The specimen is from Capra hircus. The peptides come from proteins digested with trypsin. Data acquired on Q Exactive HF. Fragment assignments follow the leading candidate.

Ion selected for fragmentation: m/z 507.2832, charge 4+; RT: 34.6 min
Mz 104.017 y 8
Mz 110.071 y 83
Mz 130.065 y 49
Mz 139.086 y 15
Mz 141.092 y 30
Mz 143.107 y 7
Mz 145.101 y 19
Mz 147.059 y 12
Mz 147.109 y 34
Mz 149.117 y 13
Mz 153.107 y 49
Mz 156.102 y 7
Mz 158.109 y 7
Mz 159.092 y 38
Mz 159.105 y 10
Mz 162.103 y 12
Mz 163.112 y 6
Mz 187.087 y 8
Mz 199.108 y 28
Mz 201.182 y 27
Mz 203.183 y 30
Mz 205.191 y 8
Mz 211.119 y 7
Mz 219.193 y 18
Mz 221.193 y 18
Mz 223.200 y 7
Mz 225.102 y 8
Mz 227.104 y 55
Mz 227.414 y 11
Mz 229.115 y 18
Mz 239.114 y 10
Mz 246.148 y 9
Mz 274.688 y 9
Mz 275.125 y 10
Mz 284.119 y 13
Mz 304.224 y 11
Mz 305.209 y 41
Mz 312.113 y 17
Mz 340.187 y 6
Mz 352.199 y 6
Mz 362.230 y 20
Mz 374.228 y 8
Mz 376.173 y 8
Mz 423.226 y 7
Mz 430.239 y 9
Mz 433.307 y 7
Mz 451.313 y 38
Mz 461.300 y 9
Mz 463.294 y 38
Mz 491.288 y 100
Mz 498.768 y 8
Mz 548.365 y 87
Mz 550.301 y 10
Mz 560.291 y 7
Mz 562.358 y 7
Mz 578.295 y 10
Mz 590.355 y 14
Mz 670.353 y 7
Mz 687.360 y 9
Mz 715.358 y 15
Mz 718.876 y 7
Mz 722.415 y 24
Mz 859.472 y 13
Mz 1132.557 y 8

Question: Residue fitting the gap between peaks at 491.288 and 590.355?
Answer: For a gap of 99.067, the match is valine (V), with residue mass 99.068.

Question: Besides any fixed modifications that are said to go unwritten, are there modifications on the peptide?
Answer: Yes, it bears an iTRAQ 8-plex tag on the N-terminus, propionamide on C9 and an iTRAQ 8-plex tag on K11.

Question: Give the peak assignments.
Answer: 451.313 y1+ +K[iTRAQ8plex]; 548.365 y2+ +P; 274.688 y2++; 722.415 y3+ +C[Propionamide]; 859.472 y4+ +H; 430.239 y4++; 498.768 y5++ +H; 670.353 y8++ +EIT; 718.876 y9++ +P; 491.288 b1+ +[iTRAQ8plex]-W; 590.355 b2+ +V; 433.307 y1-H2O+; 463.294 a1+; 562.358 a2+; 110.071 immonium H; 159.092 immonium W; 305.209 tag ion

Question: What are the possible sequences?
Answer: [iTRAQ8plex]-WVPEITHHC[Propionamide]PK[iTRAQ8plex]
Match confidence: 90%

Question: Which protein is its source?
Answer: Cell division control protein 42 homolog (CDC42, A0A8C2Y3K7), residues 97 to 107; the same sequence is also encoded elsewhere (other genes: 2).